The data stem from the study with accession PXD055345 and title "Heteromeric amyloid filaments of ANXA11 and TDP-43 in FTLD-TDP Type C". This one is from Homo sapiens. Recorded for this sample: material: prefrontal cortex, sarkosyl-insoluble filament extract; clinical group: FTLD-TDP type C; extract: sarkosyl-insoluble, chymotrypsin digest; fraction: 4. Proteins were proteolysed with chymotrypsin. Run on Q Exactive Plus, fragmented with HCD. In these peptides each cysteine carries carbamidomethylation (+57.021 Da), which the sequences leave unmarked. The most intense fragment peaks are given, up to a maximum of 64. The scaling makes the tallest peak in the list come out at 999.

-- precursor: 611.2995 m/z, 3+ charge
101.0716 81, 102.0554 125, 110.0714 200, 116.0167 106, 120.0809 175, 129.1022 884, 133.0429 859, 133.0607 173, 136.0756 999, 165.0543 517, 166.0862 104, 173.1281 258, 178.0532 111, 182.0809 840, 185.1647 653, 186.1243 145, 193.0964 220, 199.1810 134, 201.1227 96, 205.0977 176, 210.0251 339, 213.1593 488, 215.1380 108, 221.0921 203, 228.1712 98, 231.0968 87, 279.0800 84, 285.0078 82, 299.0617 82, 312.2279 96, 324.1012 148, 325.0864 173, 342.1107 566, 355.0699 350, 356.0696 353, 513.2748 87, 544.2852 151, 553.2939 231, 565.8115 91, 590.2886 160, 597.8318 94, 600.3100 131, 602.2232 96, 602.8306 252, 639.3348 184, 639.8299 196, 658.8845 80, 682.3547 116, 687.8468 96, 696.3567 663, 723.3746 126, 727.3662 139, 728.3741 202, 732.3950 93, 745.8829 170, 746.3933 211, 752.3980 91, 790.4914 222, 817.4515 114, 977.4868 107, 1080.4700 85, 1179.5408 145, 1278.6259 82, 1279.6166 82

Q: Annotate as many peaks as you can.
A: 182.0809 y1+; 342.1107 y2+; 213.1593 b2+; 312.2279 b3+; 790.4914 b7+; 639.3348 b11++; 696.3567 b12++; 324.1012 y2-H2O+; 565.8115 b10-H2O++; 687.8468 b12-NH3++; 185.1647 a2+; 602.2232 internal PCTEN; 102.0554 immonium E; 110.0714 immonium H; 133.0429 immonium C(cam); 136.0756 immonium Y

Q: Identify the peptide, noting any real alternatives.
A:
* VIVKVHNPCTENVCY [near certain]

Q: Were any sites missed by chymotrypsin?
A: Zero missed sites.

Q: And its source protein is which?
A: Signal-induced proliferation-associated 1-like protein 2 (SIPA1L2, Q9P2F8), residues 733 to 747.

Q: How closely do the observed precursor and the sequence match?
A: The calculated m/z equals 611.2992; accordingly, the error equals +0.5 ppm.